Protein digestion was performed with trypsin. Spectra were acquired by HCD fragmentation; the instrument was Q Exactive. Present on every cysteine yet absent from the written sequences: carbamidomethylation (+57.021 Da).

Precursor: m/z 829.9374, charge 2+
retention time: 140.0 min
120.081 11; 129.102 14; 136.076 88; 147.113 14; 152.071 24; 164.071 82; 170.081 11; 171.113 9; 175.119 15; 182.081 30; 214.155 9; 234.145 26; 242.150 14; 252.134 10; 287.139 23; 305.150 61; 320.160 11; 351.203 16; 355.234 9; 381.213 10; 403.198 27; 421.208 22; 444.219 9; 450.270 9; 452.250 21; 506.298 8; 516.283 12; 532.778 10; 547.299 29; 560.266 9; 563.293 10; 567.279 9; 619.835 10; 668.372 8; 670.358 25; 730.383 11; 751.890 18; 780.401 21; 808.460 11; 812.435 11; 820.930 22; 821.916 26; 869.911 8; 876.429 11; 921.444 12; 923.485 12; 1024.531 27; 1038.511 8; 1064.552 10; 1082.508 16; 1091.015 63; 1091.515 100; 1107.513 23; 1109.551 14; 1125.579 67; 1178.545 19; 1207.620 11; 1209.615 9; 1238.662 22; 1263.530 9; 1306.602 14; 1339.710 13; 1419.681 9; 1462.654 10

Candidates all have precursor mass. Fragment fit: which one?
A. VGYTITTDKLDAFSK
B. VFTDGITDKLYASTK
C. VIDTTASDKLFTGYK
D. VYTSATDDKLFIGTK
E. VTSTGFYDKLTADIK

A; VGYTITTDKLDAFSK. Count of matched b and y ions: 19 for A, 2 for B, 2 for C, 2 for D and 3 for E.

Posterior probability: 0.99
Ion assignments: 147.113 (y1); 234.145 (y2); 381.213 (y3); 452.250 (y4); 567.279 (y5); 808.460 (y7); 923.485 (y8); 1024.531 (y9); 1125.579 (y10); 563.293 (y10^2); 1238.662 (y11); 619.835 (y11^2); 1339.710 (y12); 670.358 (y12^2); 751.890 (y13^2); 780.401 (y14^2); 320.160 (b3); 421.208 (b4); 1207.620 (b11); 403.198 (b4-H2O); 516.283 (b5-H2O); 129.102 (a2); 820.930 (p-H2O^2); 120.081 (imm F); 136.076 (imm Y)
Further peaks fit a co-eluting peptide: QLLQAGELSYNPDGR [z=2] - 175.119 (y1); 242.150 (b2); 355.234 (b3); 444.219 (y4); 921.444 (y8); 1107.513 (y10); 1178.545 (y11); 1306.602 (y12); 1419.681 (y13)